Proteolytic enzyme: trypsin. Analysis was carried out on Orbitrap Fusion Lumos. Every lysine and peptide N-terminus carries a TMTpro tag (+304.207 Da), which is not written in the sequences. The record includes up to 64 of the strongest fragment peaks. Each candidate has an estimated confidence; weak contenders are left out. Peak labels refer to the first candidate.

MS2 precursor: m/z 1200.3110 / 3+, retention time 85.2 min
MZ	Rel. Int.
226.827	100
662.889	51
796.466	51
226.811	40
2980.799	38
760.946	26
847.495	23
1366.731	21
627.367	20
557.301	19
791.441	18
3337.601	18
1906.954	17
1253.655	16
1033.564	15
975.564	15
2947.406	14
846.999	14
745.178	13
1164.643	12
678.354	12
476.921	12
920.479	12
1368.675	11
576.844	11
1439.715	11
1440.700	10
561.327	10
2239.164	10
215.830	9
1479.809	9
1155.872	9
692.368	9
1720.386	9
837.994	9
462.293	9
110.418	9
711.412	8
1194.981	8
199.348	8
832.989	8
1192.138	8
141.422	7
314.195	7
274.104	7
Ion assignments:
| m/z | ion |
|---|---|
| 678.354 | y6+ |
| 791.441 | y7+ |
| 975.564 | y9+ |
| 1253.655 | y11+ |
| 1368.675 | y12+ |
| 1439.715 | y13+ |
| 1906.954 | y17+ |
| 576.844 | b6++ |
| 627.367 | b7++ |
| 662.889 | b8++ |
| 711.412 | b9++ |
| 760.946 | b10++ |
| 796.466 | b11++ |
| 846.999 | b12++ |
| 837.994 | b12-H2O++ |
| 1164.643 | b18-H2O++ |
| 462.293 | a3+ |
| 847.495 | b12++ iso1 |
Sequences that fit: {"AGGKTQ[+0.9840]TAPVATPQELADYDAIIFGTPTR": 0.50}
Precursor neutral mass: 3597.911 Da